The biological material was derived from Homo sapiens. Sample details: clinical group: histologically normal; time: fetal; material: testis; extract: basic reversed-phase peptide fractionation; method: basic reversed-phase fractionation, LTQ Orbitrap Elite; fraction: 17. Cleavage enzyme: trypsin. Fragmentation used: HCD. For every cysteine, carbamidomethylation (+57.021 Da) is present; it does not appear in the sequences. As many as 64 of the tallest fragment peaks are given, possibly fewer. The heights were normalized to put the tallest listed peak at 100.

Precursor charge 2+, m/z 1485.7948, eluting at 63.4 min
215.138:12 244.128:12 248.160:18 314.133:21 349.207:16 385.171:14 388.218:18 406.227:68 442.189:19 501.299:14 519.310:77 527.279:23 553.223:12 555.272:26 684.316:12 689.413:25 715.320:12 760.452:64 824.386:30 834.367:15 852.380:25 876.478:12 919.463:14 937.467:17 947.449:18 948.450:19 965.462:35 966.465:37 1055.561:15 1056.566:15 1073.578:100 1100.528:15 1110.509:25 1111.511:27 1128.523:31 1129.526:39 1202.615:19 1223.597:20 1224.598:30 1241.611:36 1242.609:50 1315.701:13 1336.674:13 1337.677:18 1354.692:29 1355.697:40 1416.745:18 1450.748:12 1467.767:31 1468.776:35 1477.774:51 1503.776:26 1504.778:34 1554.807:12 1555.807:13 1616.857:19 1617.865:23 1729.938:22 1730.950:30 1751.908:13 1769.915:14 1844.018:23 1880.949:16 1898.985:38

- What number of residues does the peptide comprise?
  Number of residues: 27.

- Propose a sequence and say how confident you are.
  EIDKNDHLYILLSTLEPTDAGILGTTK
Confidence in the match: secure, 99%
Other contenders: n/a

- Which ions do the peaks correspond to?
  a2 215.138, int DK 244.128, y2 248.160, int PTD 314.133, y3 349.207, int PTDA 385.171, y4-H2O 388.218, y4 406.227, int PTDAG 442.189, y5-H2O 501.299, y5 519.310, int PTDAGI 555.272, y7 689.413, b6 715.320, y8 760.452, a7 824.386, b7-H2O 834.367, b7 852.380, a8 937.467, b8-H2O 947.449, b8-H2O isotope 948.450, b8 965.462, b8 isotope 966.465, y11-H2O 1055.561, y11-H2O isotope 1056.566, y11 1073.578, a9 1100.528, b9-H2O 1110.509, b9-H2O isotope 1111.511, b9 1128.523, b9 isotope 1129.526, y12 1202.615, b10-H2O 1223.597, b10 1241.611, b10 isotope 1242.609, y13 1315.701, b11-H2O 1336.674, b11-NH3 1337.677, b11 1354.692, y25-H2O++ 1355.697, y14 1416.745, b12-NH3 1450.748, b12 1467.767, b12 isotope 1468.776, y15 1503.776, y15 isotope 1504.778, b13 1554.807, b13 isotope 1555.807, y16 1616.857, y16 isotope 1617.865, y17 1729.938, y17 isotope 1730.950, b15-NH3 1751.908, b16-NH3 1880.949

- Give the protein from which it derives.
  Melanoma-associated antigen D2 (MAGED2, Q9UNF1), residues 338 to 364.

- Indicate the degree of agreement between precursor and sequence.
  The theoretical value, m/z 1485.7871, yields a relative error of +5.2 ppm.